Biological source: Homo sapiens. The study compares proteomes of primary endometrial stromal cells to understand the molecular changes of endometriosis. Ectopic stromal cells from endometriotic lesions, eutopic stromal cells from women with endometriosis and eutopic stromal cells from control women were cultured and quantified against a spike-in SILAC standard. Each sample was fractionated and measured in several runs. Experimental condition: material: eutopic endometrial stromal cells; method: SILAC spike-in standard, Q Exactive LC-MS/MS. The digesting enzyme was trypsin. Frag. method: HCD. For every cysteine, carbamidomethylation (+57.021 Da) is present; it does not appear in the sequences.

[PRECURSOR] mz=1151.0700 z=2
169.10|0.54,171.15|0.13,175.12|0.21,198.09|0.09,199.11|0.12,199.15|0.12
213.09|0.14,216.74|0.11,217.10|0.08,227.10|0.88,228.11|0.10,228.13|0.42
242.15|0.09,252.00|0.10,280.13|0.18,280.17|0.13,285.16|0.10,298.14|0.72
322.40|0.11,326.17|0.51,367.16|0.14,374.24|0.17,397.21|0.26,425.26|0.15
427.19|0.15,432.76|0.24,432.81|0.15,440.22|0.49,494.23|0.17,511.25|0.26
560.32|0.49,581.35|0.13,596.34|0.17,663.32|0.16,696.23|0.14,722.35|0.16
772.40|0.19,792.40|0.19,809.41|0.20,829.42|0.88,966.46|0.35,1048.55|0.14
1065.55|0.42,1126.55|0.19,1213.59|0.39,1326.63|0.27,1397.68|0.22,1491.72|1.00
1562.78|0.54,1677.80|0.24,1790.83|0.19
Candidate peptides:
* APEVNLNAPDVDVHGPDWNLK as its M+1 isotope [fairly confident]
Modified residues: none
Calculated monoisotopic mass: 2299.1233 Da
Share of listed intensity explained: 67%
Bond coverage: 12 of 20
Protein match: Neuroblast differentiation-associated protein AHNAK (AHNAK, Q09666)
Residues: 3453-3473
Protein's organism: Homo sapiens
Neutral mass: 2300.125 Da (M+1 peak)
Order taken from the database: A1-P2, L6-N7, P9-D12, P16-D17, N19-K21
What each peak is: 169.10 is b2, 199.11 is int(PE-28), 213.09 is int(PD), 227.10 is int(PE), 228.13 is int(NL), 280.13 is b3-18, 298.14 is b3, 326.17 is int(PEV), 374.24 is y3, 397.21 is b4, 440.22 is int(PEVN), 494.23 is b5-17, 511.25 is b5, 560.32 is y4, 772.40 is y6, 792.40 is b8-17, 809.41 is b8, 829.42 is y7, 966.46 is y8, 1065.55 is y9, 1491.72 is y13, 1562.78 is y14